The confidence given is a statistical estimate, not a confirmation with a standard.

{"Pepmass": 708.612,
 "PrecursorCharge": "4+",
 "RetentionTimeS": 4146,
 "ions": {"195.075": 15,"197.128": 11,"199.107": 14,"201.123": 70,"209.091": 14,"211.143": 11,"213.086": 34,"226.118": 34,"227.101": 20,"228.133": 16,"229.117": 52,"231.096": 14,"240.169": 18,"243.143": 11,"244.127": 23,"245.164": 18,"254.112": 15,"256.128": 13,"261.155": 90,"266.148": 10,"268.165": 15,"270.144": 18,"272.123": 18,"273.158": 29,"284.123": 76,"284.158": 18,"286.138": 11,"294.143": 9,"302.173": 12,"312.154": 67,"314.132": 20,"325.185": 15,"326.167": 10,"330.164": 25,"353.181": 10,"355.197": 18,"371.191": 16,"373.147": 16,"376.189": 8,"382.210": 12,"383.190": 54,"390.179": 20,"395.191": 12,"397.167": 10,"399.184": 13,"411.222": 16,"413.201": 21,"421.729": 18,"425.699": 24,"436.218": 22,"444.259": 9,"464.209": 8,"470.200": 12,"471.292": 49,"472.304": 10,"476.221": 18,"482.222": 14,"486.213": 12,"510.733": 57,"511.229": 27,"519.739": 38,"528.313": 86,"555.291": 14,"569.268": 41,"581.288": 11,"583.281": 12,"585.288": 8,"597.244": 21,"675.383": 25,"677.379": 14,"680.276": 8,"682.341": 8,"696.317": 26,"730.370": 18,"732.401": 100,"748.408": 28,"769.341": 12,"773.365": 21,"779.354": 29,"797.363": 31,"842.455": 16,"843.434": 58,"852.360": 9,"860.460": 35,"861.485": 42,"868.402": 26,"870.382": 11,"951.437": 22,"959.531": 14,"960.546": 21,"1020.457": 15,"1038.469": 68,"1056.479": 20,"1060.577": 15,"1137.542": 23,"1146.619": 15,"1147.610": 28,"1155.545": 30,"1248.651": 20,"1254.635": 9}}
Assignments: {"261.155": "y2", "471.292": "y4", "528.313": "y5", "675.383": "y6", "732.401": "y7", "860.460": "y8", "959.531": "y9", "1060.577": "y10", "1147.610": "y11", "1248.651": "y12", "197.128": "b2", "383.190": "b4", "581.288": "b6", "696.317": "b7", "797.363": "b8", "868.402": "b9", "1056.479": "b11", "1155.545": "b12", "243.143": "y2-H2O", "244.127": "y2-NH3", "843.434": "y8-NH3", "779.354": "b8-H2O", "951.437": "b10-H2O", "1038.469": "b11-H2O", "1137.542": "b12-H2O", "355.197": "a4", "268.165": "int(GPI)", "284.123": "int(PGE)", "312.154": "int(VET-H2O)", "314.132": "int(PTD)", "325.185": "int(PIN)", "330.164": "int(VET)", "382.210": "int(GPIN)", "390.179": "int(QGFG)", "482.222": "int(PGEPT)"}
What it could be:
#1 VPGEPTDTATSVVETVTSTVQGFGPINK (confidence 0.99)
Modified residues: none
Matched intensity: 49%
Order taken from the database: V1-P2, G3-E4, P5-T6, T10-S11, V13-V16, P25-I26, N27-K28

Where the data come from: Proteolytic enzyme: trypsin. Fragmentation: HCD.